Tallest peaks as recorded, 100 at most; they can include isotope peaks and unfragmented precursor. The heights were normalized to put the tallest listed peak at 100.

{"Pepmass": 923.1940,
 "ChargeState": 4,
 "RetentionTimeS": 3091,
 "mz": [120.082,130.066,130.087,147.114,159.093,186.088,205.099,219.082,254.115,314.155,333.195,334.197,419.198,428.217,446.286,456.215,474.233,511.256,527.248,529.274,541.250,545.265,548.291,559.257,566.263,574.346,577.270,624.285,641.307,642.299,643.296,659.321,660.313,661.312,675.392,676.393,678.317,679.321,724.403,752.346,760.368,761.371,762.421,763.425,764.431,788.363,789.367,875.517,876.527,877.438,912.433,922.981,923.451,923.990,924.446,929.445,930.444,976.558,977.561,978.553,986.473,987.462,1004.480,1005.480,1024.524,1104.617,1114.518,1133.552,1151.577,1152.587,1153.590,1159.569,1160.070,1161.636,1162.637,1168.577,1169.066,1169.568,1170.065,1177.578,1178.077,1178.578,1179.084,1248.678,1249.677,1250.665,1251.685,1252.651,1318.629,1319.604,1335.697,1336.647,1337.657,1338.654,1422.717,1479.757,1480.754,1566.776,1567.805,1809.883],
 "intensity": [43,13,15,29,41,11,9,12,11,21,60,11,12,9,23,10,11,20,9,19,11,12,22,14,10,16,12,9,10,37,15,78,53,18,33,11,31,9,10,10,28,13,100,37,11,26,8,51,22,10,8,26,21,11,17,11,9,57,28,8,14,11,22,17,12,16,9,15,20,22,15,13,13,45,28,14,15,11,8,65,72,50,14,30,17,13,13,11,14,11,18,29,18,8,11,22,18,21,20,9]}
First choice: MSISSATPTAGFGQPSSTTAGWSGSSSGQTLSTQLWK
P(correct): 99%
Modifications: none
Molecular formula: C158H245N43O57S
Calculated mass: 3688.7315 Da
Share of listed intensity explained: 67%
Bonds covered: 22 of 36
From protein: Stromal membrane-associated protein 1 (SMAP1, Q8IYB5)
Organism: Homo sapiens
Precursor neutral mass: 3688.747 Da
Residues whose order the peaks leave open: M1-S2, I3-S4, S5-A6, P8-G11, F12-Q14, P15-A20, G21-W22
Fragment matches: y6 (762.421) | y23^2+ M+1 (1178.077) | y23^2+ (1177.578) | y2 (333.195) | y8 (976.558) | b7-18 (660.313) | y7 (875.517) | y23^2+ M+2 (1178.578) | y10 (1161.636) | immonium F (120.082) | immonium W (159.093) | y6 M+1 (763.425) | y5 (675.392) | b7 (678.317) | y11 (1248.678) | y1 (147.114) | b14 (1336.647) | y10 M+1 (1162.637) | y8 M+1 (977.561) | y3 (446.286) | b11 (1004.480) | y7 M+1 (876.527) | y14 (1479.757) | y15 (1566.776) | b3-18 (314.155) | b7-18 M+1 (661.312) | y14 M+1 (1480.754) | b14 M+1 (1337.657) | y12 (1335.697) | b11 M+1 (1005.480) | y11 M+1 (1249.677) | y4 (574.346) | y9 (1104.617) | y1-17 (130.087) | b12-18 (1133.552) | b6-18 (559.257) | b11-18 (986.473) | y23-18^2+ (1168.577) | y23^2+ M+3 (1179.084) | b14-18 (1318.629) | b6 (577.270) | b2 (219.082) | internal-PSSTTA (545.265) | b4 (419.198) | y5 M+1 (676.393) | b14-17 (1319.604) | y6 M+2 (764.431) | y13 (1422.717) | internal-GQ (186.088) | b10-18 (929.445) | y2 M+1 (334.197) | b7 M+1 (679.321) | internal-GF (205.099) | b10-18 M+1 (930.444) | y17 (1809.883) | b14 M+2 (1338.654)

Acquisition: Sampled organism(s): Homo sapiens. Ion dissociation was performed by HCD.